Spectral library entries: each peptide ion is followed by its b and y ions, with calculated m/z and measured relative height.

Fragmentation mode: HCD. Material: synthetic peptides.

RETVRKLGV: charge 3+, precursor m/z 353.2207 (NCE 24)
118.086 19 y1+
175.108 18 y2+
286.151 10 b2+
288.192 2 y3+
321.688 7 b5++
336.232 1 y6++
385.735 41 b6++
386.756 13 y7++
387.199 17 b3+
416.287 3 y4+
442.277 46 b7++
451.277 9 y8++
470.788 100 b8++
486.267 3 b4+
572.388 4 y5+
642.368 1 b5+
772.504 2 y7+
901.547 1 y8+

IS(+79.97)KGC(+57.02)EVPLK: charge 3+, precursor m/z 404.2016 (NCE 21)
147.113 37 y1+
179.128 10 y3++
260.197 10 y2+
281.090 2 b2+
313.622 3 b5++
357.250 100 y3+
373.199 2 y6++
378.143 18 b6++
427.678 19 b7++
456.318 20 y4+
465.758 13 y8++
476.204 10 b8++
549.257 80 y9++
585.361 9 y5+
745.391 7 y6+
755.279 7 b6+
802.413 18 y7+
854.348 6 b7+
951.401 1 b8+

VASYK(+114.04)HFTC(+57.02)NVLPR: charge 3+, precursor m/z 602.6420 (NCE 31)
171.113 30 b2+
175.119 6 y1+
258.145 5 b3+
272.172 25 y2+
379.703 2 y6++
385.256 19 y3+
484.324 8 y4+
572.290 21 y9++
598.367 14 y5+
661.801 3 b10++
663.346 2 b5+
693.359 28 y10++
758.398 16 y6+
774.891 16 y11++
800.405 3 b6+
816.404 3 b13++
818.407 100 y12++
853.925 65 y13++
859.445 23 y7+
1006.514 24 y8+
1143.573 19 y9+